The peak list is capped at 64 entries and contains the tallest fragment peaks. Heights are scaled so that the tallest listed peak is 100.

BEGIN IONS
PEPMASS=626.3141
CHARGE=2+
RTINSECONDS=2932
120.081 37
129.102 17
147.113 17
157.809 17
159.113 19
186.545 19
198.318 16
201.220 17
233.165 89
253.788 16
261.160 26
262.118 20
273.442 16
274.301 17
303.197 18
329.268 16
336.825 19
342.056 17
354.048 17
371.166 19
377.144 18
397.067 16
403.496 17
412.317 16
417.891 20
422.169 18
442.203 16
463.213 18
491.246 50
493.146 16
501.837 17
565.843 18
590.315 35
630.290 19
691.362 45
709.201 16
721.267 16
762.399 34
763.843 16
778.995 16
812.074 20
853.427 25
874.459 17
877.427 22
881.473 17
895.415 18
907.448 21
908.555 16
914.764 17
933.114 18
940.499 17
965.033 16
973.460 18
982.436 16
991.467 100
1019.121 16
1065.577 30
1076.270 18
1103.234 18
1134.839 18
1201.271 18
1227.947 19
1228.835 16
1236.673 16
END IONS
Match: IFNDATVGSEAK (0.99)
Theoretical neutral mass: 1250.6143 Da; Error: -0.5 ppm; Matched intensity: 36%; Backbone bonds with an ion: 7 of 11; Protein's organism: Chlamydomonas reinhardtii; Stretches of unproven order: I1-F2, G8-A11
Fragment ions:
y1 147.113
y5 491.246
y6 590.315
y7 691.362
y8 762.399
y9 877.427
y10 991.467
b2 261.160
y1-H2O 129.102
y10-H2O 973.460
a2 233.165
int. FND 377.144
imm. F 120.081

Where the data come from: The sample originates from Chlamydomonas reinhardtii. Protein cleavage by trypsin. Instrument used: Orbitrap Fusion.